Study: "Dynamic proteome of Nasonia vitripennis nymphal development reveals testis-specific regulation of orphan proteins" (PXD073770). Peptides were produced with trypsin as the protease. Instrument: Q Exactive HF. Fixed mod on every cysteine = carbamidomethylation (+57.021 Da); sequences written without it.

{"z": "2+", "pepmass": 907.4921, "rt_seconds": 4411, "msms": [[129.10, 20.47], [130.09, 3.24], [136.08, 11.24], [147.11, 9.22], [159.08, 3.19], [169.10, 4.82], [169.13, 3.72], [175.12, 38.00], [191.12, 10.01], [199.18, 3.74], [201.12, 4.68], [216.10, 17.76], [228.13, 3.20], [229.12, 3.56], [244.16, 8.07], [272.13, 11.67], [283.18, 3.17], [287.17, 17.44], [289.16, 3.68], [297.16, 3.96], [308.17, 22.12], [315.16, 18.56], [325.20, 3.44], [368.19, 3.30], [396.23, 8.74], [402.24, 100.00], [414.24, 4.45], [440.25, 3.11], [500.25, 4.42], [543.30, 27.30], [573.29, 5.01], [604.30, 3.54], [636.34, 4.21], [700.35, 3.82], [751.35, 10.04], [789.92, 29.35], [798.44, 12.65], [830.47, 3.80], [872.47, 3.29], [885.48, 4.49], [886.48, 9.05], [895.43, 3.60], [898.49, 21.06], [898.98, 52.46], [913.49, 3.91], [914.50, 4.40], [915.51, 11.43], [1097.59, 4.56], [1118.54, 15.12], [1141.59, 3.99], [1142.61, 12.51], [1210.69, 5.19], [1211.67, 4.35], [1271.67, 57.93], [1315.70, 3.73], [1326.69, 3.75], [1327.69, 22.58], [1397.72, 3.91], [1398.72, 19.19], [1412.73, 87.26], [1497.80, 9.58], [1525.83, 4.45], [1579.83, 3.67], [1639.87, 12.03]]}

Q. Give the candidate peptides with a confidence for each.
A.
1. AFPARPVNMLLSDINR, probability 0.99

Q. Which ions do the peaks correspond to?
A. 175.12 = y_1 | 289.16 = y_2 | 402.24 = y_3 | 604.30 = y_5 | 830.47 = y_7 | 1271.67 = y_11 | 636.34 = y_11^2 | 798.44 = y_14^2 | 543.30 = b_5 | 1097.59 = b_10 | 1210.69 = b_11 | 1412.73 = b_13 | 1525.83 = b_14 | 1639.87 = b_15 | 272.13 = y_2-NH3 | 500.25 = y_4-NH3 | 789.92 = y_14-NH3^2 | 191.12 = a_2 | 898.49 = parent-H2O^2 | 898.98 = parent-NH3^2 | 169.10 = int(PA) | 201.12 = int(LS) | 228.13 = int(IN) | 229.12 = int(DI) | 325.20 = int(PAR)
Looks chimeric with: SAGVVAGQEVAAVVAEEPK/2 at m/z 905.98, with 147.11 = y_1 | 159.08 = b_2 | 216.10 = b_3 | 244.16 = y_2 | 315.16 = b_4 | 414.24 = b_5 | 573.29 = y_5 | 913.49 = y_9 | 1326.69 = y_13 | 1397.72 = y_14